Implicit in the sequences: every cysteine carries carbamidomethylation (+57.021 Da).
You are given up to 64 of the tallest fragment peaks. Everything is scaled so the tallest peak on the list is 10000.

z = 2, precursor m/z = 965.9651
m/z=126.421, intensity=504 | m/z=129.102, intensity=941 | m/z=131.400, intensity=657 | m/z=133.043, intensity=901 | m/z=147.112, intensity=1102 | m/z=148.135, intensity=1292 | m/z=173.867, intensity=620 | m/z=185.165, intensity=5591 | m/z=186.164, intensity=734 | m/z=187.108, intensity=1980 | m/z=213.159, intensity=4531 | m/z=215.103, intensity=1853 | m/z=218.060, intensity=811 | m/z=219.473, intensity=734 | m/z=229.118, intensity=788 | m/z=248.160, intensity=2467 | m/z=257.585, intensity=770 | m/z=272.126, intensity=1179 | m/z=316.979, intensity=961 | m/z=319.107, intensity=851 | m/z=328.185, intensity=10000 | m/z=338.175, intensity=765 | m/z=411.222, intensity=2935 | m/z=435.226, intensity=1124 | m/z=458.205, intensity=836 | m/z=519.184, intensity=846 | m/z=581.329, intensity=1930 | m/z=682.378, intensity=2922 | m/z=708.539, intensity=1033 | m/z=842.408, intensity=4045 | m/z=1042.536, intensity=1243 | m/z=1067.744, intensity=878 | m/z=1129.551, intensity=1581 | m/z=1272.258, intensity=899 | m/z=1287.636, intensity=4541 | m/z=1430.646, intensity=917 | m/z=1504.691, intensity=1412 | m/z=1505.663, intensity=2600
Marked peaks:
m/z 129.102: y1-H2O
m/z 133.043: immonium C(cam)
m/z 147.112: y1
m/z 185.165: a2
m/z 187.108: int. DV-CO
m/z 213.159: b2
m/z 215.103: int. DV
m/z 218.060: int. GC
m/z 229.118: int. LD
m/z 248.160: y2
m/z 319.107: int. CGT
m/z 328.185: b3
m/z 411.222: y3
m/z 435.226: int. TGLY
m/z 581.329: y5
m/z 682.378: y6
m/z 842.408: y7
m/z 1042.536: y9
m/z 1129.551: y10
m/z 1287.636: y12
m/z 1430.646: y13-NH3
m/z 1504.691: y14
Matches:
1. VLDVGCGTSSLCTGLYTK - firm
PTMs: only the fixed ones; Chemical formula: C81H135N21O29S2; Calculated monoisotopic mass: 1929.9176 Da; Error: -1.0 ppm; Cleavages seen: 12 of 17; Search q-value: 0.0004; Precursor neutral mass: 1929.916 Da; Order not fixed by the main ion series: V1-L2, G5-C6, G7-T8, S10-L11, G14-L15

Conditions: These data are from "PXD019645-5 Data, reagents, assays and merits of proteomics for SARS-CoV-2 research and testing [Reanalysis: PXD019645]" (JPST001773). The digest was prepared with trypsin. Instrument | Orbitrap Fusion Lumos.